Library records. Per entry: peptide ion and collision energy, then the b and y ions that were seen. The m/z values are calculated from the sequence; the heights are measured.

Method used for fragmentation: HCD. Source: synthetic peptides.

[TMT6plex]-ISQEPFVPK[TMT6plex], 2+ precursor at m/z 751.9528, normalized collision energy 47
343.254	450	b1
376.276	290	y1
430.286	390	b2
473.328	999	y2
558.345	320	b3
572.397	60	y3
687.387	280	b4
784.440	100	b5
816.518	20	y5
931.509	50	b6

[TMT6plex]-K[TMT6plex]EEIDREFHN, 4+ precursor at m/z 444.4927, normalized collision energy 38
133.061	856	y1
270.120	143	y2
294.218	122	b1^2
351.670	61	y5^2
358.739	347	b2^2
410.580	612	b6^3
417.188	41	y3
423.260	734	b3^2
453.594	999	b7^3
479.802	163	b4^2
502.617	734	b8^3
537.316	714	b5^2
548.303	265	b9^3
587.428	20	b1
615.366	41	b6^2
679.888	82	b7^2
753.422	61	b8^2

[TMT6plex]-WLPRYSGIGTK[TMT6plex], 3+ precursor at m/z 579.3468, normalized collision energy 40
376.276	799	y1
391.747	230	b4^2
416.250	619	b1
477.323	210	y2
529.334	999	b2
534.345	959	y3
545.306	80	b7^2
601.848	40	b8^2
604.353	240	y9^2
626.386	30	b3
630.359	50	b9^2
647.429	120	y4
660.896	200	y10^2
680.882	60	b10^2
704.450	250	y5
954.546	220	y7
1032.583	40	b6
1207.700	50	y9

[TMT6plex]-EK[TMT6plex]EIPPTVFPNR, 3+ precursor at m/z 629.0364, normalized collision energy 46
175.119	380	y1
289.162	20	y2
358.739	140	b2^2
359.213	160	b1
386.215	240	y3
415.730	20	y7^2
423.260	999	b3^2
464.256	20	y8^2
479.802	310	b4^2
528.329	120	b5^2
533.283	170	y4
576.855	20	b6^2
627.379	60	b7^2
632.352	130	y5
716.471	120	b2
733.399	150	y6
830.452	290	y7
845.513	290	b3
927.505	380	y8
958.597	100	b4
1040.589	50	y9
1169.631	20	y10